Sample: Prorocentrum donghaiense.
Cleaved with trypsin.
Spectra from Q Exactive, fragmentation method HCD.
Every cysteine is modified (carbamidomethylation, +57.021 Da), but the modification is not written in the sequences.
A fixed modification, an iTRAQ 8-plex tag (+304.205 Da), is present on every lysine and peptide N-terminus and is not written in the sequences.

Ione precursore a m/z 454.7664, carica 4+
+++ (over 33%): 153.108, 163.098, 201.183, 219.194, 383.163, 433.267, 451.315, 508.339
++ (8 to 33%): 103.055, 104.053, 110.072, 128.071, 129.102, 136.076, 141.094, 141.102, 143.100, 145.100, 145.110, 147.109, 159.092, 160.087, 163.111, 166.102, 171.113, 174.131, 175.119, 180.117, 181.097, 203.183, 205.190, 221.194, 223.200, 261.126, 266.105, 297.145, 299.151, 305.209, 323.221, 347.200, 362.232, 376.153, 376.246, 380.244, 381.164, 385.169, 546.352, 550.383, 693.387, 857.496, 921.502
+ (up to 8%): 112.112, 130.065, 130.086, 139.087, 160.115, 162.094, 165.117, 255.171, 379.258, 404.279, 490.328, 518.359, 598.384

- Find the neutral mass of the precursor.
  Taking the proton mass 1.00728 off the m/z and then multiplying by 4 gives 1815.036 Da.

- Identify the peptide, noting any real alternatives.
  AGIM(ox)LDPTFVK
Posterior probability: 99%

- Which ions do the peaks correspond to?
  immonium M 104.053, tag ion 305.209, M(ox)LD internal 376.153, b1 376.246, b2 433.267, y1 451.315, a3 518.359, b3 546.352, y2 550.383, b4 693.387, b6-CH4SO 857.496, b6 921.502